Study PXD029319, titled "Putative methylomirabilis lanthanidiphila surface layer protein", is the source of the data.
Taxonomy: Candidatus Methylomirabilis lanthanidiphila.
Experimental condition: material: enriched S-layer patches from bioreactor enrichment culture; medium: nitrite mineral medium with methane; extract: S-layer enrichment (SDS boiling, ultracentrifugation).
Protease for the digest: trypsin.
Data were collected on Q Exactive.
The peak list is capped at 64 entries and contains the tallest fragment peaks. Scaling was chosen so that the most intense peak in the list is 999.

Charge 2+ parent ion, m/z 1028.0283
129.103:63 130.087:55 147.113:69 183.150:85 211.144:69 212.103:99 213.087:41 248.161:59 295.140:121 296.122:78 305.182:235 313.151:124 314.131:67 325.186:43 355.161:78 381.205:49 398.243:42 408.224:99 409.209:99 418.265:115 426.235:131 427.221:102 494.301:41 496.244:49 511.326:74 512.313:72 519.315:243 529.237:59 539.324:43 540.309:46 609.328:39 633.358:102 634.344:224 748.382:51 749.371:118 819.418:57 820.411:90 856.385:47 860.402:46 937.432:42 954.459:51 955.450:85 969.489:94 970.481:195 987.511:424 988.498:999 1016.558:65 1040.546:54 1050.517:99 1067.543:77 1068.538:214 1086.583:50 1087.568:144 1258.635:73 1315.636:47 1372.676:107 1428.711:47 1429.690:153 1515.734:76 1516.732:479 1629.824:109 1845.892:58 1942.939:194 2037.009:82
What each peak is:
y1 +K	147.11
y2 +T	248.16
y3 +G	305.18
y4 +L	418.27
y5 +T	519.32
y6 +N[+0.9840]	634.34
y7 +D	749.37
y8 +A	820.41
y10 +PA	988.50
y11 +V	1087.57
y13 +GN	1258.64
y14 +G	1315.64
y15 +G	1372.68
y16 +G	1429.69
y17 +S	1516.73
y18 +L	1629.82
b2 +LP	211.14
b3 +N	325.19
b4 +T	426.24
b5 +L	539.32
b12	1067.54
y1-H2O	129.10
y1-NH3	130.09
y10-H2O	970.48
b4-H2O	408.22
b4-NH3	409.21
b6-NH3	609.33
b12-NH3	1050.52
a2	183.15
a4	398.24
a5	511.33
int. PN	212.10
int. PNT-H2O	295.14
int. PNT	313.15
int. PAAD	355.16
Proposed peptides:
1) LPNTLSGGGGNVPAADN[+0.9840]TLGTK (confidence 0.70)
2) LPNTLSGGGGN[+0.9840]VPAADNTLGTK (confidence 0.25)
Protein: IPTL-CTERM protein sorting domain-containing protein (MELA_00855, A0A564ZIL9)
Position in protein: 150-171
Species: Candidatus Methylomirabilis